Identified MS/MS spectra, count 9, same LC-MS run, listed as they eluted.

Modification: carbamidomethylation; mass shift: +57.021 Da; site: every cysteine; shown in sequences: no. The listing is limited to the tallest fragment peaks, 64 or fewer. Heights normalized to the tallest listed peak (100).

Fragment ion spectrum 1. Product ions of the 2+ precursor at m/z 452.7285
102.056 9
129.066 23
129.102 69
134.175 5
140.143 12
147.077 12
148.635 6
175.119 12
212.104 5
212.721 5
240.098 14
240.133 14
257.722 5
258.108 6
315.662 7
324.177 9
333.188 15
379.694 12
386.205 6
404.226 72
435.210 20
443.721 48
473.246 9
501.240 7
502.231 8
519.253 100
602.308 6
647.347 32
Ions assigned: 175.119 y1; 333.188 y3; 404.226 y4; 519.253 y5; 647.347 y6; 324.177 y6++; 258.108 b2; 386.205 b3; 502.231 y5-NH3; 315.662 y6-NH3++; 379.694 y7-NH3++; 240.098 b2-H2O; 102.056 a1; 443.721 p-H2O++; 129.066 int. AG
Top hit: EQKN(deam)AGTR, probability 99%
Chemical formula: C35H61N13O15
Precursor mass error: +1.6 ppm
Share of listed intensity explained: 68%

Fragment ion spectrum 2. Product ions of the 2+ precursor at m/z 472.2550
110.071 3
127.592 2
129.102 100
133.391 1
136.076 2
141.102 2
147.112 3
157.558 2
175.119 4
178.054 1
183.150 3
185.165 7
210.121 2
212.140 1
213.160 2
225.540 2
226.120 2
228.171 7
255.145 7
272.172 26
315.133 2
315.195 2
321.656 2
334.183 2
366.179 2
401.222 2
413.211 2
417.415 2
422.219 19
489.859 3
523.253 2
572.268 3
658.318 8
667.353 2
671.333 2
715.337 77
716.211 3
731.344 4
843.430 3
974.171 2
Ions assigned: 175.119 y1; 272.172 y2; 658.318 y6; 715.337 y7; 843.430 y8; 422.219 y8++; 228.171 b2; 671.333 b7; 255.145 y2-NH3; 413.211 y8-H2O++
Top hit: VKGGAEEPR as its M+1 isotope, probability 99%
Chemical formula: C39H67N13O14
Share of listed intensity explained: 48%

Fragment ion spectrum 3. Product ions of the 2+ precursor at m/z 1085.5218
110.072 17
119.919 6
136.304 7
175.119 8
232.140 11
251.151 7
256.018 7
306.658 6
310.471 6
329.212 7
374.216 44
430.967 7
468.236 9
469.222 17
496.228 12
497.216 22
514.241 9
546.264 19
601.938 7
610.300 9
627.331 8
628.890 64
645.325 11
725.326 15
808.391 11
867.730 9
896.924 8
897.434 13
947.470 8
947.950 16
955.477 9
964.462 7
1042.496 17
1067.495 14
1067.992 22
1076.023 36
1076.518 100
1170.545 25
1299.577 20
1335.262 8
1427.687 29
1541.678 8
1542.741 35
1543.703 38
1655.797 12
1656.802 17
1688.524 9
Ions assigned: 175.119 y1; 232.140 y2; 374.216 y4; 546.264 y6; 645.325 y7; 808.391 y8; 955.477 y9; 1042.496 y10; 1170.545 y11; 1299.577 y12; 1427.687 y13; 1542.741 y14; 1655.797 y15; 896.924 y16++; 947.470 y17++; 514.241 b4; 627.331 b5; 469.222 y9-H2O++; 496.228 b4-H2O; 497.216 b4-NH3; 610.300 b5-NH3; 725.326 b6-NH3; 1076.023 p-H2O++; 1076.518 p-NH3++; 251.151 int. HI; 110.072 Imm-H; 1656.802 y15 M+1
Top hit: QFTHIDKEQSFYVGDAAGR as its M+1 isotope, probability 99%
Chemical formula: C96H141N27O31
Share of listed intensity explained: 66%

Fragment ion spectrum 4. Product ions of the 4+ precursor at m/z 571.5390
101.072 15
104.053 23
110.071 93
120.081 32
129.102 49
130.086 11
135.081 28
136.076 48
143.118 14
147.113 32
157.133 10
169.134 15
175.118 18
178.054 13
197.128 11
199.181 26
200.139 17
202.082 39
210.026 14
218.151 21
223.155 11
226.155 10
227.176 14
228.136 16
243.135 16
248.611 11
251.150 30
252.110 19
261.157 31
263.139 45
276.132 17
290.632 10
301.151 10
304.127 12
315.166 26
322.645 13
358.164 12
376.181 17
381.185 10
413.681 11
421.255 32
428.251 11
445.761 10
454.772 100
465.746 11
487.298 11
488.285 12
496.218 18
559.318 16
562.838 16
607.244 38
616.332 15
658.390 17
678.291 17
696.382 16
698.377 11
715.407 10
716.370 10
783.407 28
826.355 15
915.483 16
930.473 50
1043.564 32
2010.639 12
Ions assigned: 147.113 y1; 218.151 y2; 559.318 y5; 696.382 y6; 783.407 y7; 930.473 y8; 465.746 y8++; 1043.564 y9; 381.185 b3; 496.218 b4; 248.611 b4++; 826.355 b7; 413.681 b7++; 129.102 y1-H2O; 130.086 y1-NH3; 200.139 y2-H2O; 428.251 y4-NH3; 301.151 int. VSN; 315.166 int. SNI; 488.285 int. NIIF; 101.072 Imm-Q; 104.053 Imm-M; 110.071 Imm-H; 120.081 Imm-F
Top hit: HKDDMQAVSNIIFSHNQVAK as its M+1 isotope, probability 98%
Chemical formula: C98H156N30O31S
Share of listed intensity explained: 41%

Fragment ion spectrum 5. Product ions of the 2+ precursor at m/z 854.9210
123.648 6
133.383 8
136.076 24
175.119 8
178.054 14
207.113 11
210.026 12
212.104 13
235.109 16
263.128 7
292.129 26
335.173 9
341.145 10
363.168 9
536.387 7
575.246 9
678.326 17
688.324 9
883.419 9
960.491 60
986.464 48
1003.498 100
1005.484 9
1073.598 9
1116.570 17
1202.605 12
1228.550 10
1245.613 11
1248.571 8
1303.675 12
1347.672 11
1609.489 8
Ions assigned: 175.119 y1; 678.326 y5; 1003.498 y8; 1116.570 y9; 1245.613 y10; 235.109 b2; 292.129 b3; 363.168 b4; 986.464 y8-NH3; 575.246 b6-H2O; 688.324 b7-H2O; 207.113 a2; 335.173 a4; 136.076 Imm-Y
Top hit: YAGATELPAR(cit)TELCR, probability 90%
Chemical formula: C72H117N21O25S
Precursor mass error: +1.4 ppm
Share of listed intensity explained: 58%

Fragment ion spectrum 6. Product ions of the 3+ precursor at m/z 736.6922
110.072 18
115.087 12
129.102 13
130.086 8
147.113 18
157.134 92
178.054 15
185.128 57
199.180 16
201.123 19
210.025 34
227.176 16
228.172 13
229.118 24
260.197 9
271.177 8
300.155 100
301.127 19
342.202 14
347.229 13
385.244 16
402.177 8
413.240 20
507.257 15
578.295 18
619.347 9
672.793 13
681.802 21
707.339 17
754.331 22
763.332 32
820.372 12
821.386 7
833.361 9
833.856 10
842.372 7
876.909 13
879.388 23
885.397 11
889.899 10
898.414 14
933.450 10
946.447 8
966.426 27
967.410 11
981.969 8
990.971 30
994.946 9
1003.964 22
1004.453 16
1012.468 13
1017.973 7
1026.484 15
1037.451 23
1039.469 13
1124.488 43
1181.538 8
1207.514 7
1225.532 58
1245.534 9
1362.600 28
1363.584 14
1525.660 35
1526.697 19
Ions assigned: 147.113 y1; 260.197 y2; 347.229 y3; 507.257 y4; 578.295 y5; 707.339 y6; 879.388 y8; 966.426 y9; 1037.451 y10; 1124.488 y11; 1225.532 y12; 1362.600 y13; 681.802 y13++; 1525.660 y14; 763.332 y14++; 898.414 y16++; 1012.468 y18++; 185.128 b2; 300.155 b3; 413.240 b4; 129.102 y1-H2O; 130.086 y1-NH3; 1207.514 y12-H2O; 672.793 y13-H2O++; 754.331 y14-H2O++; 833.361 y15-NH3++; 889.899 y16-NH3++; 946.447 y17-NH3++; 1003.964 y18-NH3++; 1039.469 y19-NH3++; 157.134 a2; 385.244 a4; 199.180 int. LL-CO; 201.123 int. SL; 227.176 int. LL; 229.118 int. DL; 271.177 int. LR(cit); 301.127 int. YH; 342.202 int. DLL; 402.177 int. YHT; 110.072 Imm-H; 833.856 y15-NH3++ M+1
Top hit: LADLLR(cit)YHTSASGDEACSLK, probability 90%
Chemical formula: C93H150N26O34S
Precursor mass error: +0.9 ppm
Share of listed intensity explained: 77%

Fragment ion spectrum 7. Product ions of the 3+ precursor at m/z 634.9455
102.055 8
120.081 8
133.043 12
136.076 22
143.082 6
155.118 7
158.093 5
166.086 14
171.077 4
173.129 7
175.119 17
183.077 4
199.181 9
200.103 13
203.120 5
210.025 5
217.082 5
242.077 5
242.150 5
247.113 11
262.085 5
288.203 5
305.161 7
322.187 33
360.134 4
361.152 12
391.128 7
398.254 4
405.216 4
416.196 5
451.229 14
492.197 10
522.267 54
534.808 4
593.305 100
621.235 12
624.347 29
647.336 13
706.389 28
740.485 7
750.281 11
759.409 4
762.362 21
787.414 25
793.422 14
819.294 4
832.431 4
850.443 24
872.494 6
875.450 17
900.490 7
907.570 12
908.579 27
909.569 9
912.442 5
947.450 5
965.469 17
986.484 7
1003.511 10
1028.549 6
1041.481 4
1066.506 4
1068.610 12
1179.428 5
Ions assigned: 175.119 y1; 322.187 y2; 451.229 y3; 522.267 y4; 593.305 y5; 706.389 y6; 793.422 y7; 850.443 y8; 965.469 y9; 247.113 b2; 361.152 b3; 492.197 b4; 621.235 b5; 750.281 b6; 158.093 y1-NH3; 305.161 y2-NH3; 832.431 y8-H2O; 947.450 y9-H2O; 819.294 b7-H2O; 1179.428 b11-H2O; 143.082 int. AA; 217.082 int. ES; 262.085 int. M(ox)N; 102.055 Imm-E; 120.081 Imm-F
Top hit: VM(ox)NMEESTN(deam)GSLAAEFR, probability 98%
Chemical formula: C77H123N21O31S2
Precursor mass error: +0.6 ppm
Share of listed intensity explained: 53%

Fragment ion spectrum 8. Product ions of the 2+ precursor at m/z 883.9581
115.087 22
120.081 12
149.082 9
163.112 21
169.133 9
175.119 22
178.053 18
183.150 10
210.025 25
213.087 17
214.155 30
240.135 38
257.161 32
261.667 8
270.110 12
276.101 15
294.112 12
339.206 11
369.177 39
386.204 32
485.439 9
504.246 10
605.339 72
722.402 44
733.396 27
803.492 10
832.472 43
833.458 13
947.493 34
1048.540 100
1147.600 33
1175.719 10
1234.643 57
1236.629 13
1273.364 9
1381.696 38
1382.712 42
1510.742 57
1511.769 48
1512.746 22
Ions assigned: 175.119 y1; 605.339 y5; 733.396 y6; 832.472 y7; 947.493 y8; 1048.540 y9; 1147.600 y10; 1234.643 y11; 1381.696 y12; 1510.742 y13; 257.161 y2-NH3; 120.081 Imm-F
Top hit: VREFSVTDVQPYAVR as its M+1 isotope, probability 90%
Chemical formula: C79H124N22O24
Share of listed intensity explained: 49%

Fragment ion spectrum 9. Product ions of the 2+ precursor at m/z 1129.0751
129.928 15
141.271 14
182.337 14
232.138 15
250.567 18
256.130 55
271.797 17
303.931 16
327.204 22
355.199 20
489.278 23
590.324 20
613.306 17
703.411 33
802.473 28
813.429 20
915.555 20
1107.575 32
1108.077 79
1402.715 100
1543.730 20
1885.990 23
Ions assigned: 232.138 y2; 489.278 y5; 590.324 y6; 703.411 y7; 802.473 y8; 915.555 y9; 1402.715 y14; 256.130 b3; 355.199 b4; 327.204 a4
Top hit: PSAVTN(deam)GARGAEDDIVLTGLSGR, probability 90%
Chemical formula: C93H157N29O36
Precursor mass error: +0.5 ppm
Share of listed intensity explained: 54%

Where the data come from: Cleaved with trypsin. Data were collected with HCD fragmentation on Q Exactive.